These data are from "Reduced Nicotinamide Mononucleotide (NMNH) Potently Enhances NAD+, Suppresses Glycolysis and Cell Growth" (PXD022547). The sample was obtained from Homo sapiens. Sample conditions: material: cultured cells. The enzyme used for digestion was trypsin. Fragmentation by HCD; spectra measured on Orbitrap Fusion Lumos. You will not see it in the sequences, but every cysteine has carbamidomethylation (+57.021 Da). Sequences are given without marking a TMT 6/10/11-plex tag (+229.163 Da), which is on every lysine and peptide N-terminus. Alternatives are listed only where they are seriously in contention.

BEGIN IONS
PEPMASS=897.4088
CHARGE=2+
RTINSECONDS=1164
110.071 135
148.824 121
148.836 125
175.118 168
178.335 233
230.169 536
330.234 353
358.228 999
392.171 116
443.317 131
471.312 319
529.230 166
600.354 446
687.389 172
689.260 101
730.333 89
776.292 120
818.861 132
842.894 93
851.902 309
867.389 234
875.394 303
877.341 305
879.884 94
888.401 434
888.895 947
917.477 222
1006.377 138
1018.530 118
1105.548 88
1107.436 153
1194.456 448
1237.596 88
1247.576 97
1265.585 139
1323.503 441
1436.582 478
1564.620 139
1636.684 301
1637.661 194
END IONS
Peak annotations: y1 (175.118), y3 (392.171), y4 (529.230), y5 (689.260), y6 (776.292), y7 (877.341), y8 (1006.377), y9 (1107.436), y10 (1194.456), y11 (1323.503), y12 (1436.582), b1 (358.228), b2 (471.312), b3 (600.354), b4 (687.389), b6 (917.477), b7 (1018.530), b8 (1105.548), b9 (1265.585), b11 2+ (730.333), b9-H2O (1247.576), a1 (330.234), a2 (443.317), a9 (1237.596), precursor-H2O 2+ (888.401), precursor-NH3 2+ (888.895), immonium H (110.071), whole tag (230.169)
Candidate: QIESTETSCHGCR
Est. probability: 0.99
Could also be: none found
Mods: only the fixed ones
Theoretical neutral mass: 1792.8035 Da
Protein: E3 ubiquitin-protein ligase RNF114 (RNF114, Q9Y508)
Protein positions: 83-95
Order not shown by the fragments: none